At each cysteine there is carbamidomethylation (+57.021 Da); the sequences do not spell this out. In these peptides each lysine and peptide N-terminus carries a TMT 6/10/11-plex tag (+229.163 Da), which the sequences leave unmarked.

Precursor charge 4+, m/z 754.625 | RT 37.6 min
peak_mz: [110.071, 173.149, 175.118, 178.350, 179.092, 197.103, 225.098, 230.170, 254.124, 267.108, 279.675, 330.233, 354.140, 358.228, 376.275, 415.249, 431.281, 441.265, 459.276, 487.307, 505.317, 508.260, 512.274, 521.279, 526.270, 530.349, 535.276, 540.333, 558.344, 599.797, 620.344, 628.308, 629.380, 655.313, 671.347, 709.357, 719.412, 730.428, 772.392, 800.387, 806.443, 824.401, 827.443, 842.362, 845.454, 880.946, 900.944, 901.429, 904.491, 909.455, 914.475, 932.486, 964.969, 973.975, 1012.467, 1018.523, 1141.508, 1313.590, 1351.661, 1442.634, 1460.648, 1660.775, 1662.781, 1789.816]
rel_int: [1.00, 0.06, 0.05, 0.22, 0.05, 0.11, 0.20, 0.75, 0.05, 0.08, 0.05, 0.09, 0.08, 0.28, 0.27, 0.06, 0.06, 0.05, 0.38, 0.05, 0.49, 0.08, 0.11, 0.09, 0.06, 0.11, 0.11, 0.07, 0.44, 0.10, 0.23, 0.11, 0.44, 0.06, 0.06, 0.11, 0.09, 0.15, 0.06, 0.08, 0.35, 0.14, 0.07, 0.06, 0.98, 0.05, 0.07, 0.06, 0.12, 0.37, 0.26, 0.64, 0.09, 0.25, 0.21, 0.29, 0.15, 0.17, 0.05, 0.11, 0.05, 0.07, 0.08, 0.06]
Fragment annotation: y1 376.275, y2 505.317, y3 620.344, y4 719.412, y5 806.443, y7 1018.523, y10++ 709.357, y12++ 824.401, y13++ 880.946, y14++ 909.455, y15++ 973.975, b1 358.228, b2 459.276, b3 558.344, b4 629.380, b5 730.428, b6 845.454, b7 932.486, b8++ 535.276, b9++ 599.797, b10++ 628.308, y2-H2O 487.307, y14-NH3++ 900.944, y15-H2O++ 964.969, b2-H2O 441.265, b3-H2O 540.333, b6-H2O 827.443, b7-H2O 914.475, b8-H2O++ 526.270, b11-NH3 1351.661, a1 330.233, a2 431.281, a3 530.349, a7 904.491, int. SH-CO 197.103, int. SH 225.098, int. HE 267.108, int. SHE 354.140, immonium H 110.071, intact tag 230.170
Call: QTVATDSHEGLTENREPDSVDEK
Est. probability: 0.99
Modified residues: only the fixed ones | Molecular formula: C119[13C]8H205N33[15N]2O49 | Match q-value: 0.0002 | Protein match: DNA polymerase iota (POLI, Q9UNA4) | Organism: Homo sapiens | Observed mass: 3014.471 Da

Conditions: The study's record names Homo sapiens and Mus musculus. Recorded for this sample: material: patient-derived xenograft tumor; clinical group: ER-positive breast cancer; fraction: 04. Peptides were produced with trypsin as the protease. MS instrument: LTQ Orbitrap | fragmentation: HCD.